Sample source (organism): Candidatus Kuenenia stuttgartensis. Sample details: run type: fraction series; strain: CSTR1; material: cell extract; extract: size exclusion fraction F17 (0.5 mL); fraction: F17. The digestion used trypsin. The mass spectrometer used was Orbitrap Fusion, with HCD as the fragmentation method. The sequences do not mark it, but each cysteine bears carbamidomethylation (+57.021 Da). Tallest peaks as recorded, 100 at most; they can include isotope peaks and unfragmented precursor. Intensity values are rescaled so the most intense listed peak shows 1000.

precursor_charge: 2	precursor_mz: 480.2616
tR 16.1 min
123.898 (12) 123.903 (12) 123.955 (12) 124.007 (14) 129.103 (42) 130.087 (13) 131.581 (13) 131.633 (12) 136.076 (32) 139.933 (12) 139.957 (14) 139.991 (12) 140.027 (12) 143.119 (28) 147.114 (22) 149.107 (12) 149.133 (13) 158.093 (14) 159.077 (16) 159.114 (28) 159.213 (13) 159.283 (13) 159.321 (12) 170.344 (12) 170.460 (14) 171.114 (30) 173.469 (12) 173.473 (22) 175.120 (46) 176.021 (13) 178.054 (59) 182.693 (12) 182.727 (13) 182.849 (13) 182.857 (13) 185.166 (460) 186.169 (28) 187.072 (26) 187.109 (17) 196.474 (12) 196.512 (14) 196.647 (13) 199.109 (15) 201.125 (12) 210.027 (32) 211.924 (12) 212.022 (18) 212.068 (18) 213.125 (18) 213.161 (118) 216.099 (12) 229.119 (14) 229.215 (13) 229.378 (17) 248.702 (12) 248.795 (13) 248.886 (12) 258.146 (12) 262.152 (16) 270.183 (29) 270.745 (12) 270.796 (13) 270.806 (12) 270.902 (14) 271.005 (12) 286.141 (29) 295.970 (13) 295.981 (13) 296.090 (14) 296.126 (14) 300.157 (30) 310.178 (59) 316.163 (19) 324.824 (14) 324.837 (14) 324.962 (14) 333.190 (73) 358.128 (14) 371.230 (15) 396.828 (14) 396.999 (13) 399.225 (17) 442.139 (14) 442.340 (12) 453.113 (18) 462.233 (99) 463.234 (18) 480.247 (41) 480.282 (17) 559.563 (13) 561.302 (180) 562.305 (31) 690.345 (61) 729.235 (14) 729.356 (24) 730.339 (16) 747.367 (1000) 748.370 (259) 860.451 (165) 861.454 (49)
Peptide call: VLGEVEASR
ID confidence: very high, 99%
Other contenders: none in contention
Modifications: none
Calculated mass: 958.5084 Da
Intensity explained: 72%
Bonds covered: 8 of 8
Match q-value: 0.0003
Precursor neutral mass: 958.509 Da
Order not shown by the fragments: none
Labelled peaks: 143.119: internal LG-CO | 158.093: y(1)-NH3 | 159.077: internal AS | 171.114: internal LG | 175.120: y(1) | 185.166: a(2) | 186.169: a(2) 13C | 187.072: internal GE | 201.125: internal EV-CO | 213.161: b(2) | 229.119: internal EV | 262.152: y(2) | 270.183: b(3) | 286.141: internal GEV | 300.157: internal LGE | 316.163: y(3)-NH3 | 333.190: y(3) | 371.230: a(4) | 399.225: b(4) | 462.233: y(4) | 463.234: y(4) 13C | 561.302: y(5) | 562.305: y(5) 13C | 690.345: y(6) | 729.356: y(7)-H2O | 730.339: y(7)-NH3 | 747.367: y(7) | 748.370: y(7) 13C | 860.451: y(8) | 861.454: y(8) 13C